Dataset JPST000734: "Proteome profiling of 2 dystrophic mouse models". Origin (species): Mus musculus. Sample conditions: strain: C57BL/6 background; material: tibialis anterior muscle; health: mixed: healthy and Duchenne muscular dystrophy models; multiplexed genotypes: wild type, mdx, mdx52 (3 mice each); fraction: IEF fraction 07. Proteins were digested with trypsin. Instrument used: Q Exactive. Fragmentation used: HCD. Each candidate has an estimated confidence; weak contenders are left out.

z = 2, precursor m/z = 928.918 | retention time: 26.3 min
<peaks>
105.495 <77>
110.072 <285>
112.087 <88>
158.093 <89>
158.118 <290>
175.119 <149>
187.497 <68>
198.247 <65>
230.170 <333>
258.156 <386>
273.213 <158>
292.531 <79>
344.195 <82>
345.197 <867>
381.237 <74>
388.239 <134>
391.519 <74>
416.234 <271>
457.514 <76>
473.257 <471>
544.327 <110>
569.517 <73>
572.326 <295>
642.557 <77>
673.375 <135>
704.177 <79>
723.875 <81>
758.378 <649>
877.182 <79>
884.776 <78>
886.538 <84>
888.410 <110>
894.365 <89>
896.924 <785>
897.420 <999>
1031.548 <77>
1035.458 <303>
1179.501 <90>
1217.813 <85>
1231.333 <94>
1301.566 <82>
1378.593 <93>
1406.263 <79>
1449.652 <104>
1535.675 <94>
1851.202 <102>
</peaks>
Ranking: {"(tmt)-DAGVTC(cam)SDGSNLEM(ox)R": "almost certain, 99%"}
Modifications: a TMT 6/10/11-plex tag on the N-terminus, carbamidomethylation on C6 and oxidation on M14
Formula: C69[13C]4H122N21[15N]O30S2
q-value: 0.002
Protein: Scavenger receptor cysteine-rich type 1 protein M130 (Cd163, Q2VLH6)
Protein positions: 144-158
Protein's organism: Mus musculus
Order not shown by the fragments: C6-D8, G9-S10, N11-E13
Fragment matches:
<peaks>
105.495 <77> <?>
110.072 <285> <?>
112.087 <88> <imm R-NH3>
158.093 <89> <y1-NH3>
158.118 <290> <?>
175.119 <149> <y1>
187.497 <68> <?>
198.247 <65> <?>
230.170 <333> <whole tag>
258.156 <386> <y2-CH4SO>
273.213 <158> <?>
292.531 <79> <?>
344.195 <82> <?>
345.197 <867> <b1>
381.237 <74> <?>
388.239 <134> <a2>
391.519 <74> <?>
416.234 <271> <b2>
457.514 <76> <?>
473.257 <471> <b3>
544.327 <110> <a4>
569.517 <73> <?>
572.326 <295> <b4>
642.557 <77> <?>
673.375 <135> <b5>
704.177 <79> <?>
723.875 <81> <?>
758.378 <649> <y7-CH4SO>
877.182 <79> <?>
884.776 <78> <?>
886.538 <84> <?>
888.410 <110> <?>
894.365 <89> <?>
896.924 <785> <p-CH4SO²⁺>
897.420 <999> <p-CH4SO²⁺ M+1>
1031.548 <77> <?>
1035.458 <303> <b8>
1179.501 <90> <b10>
1217.813 <85> <?>
1231.333 <94> <?>
1301.566 <82> <?>
1378.593 <93> <?>
1406.263 <79> <?>
1449.652 <104> <?>
1535.675 <94> <b13>
1851.202 <102> <?>
</peaks>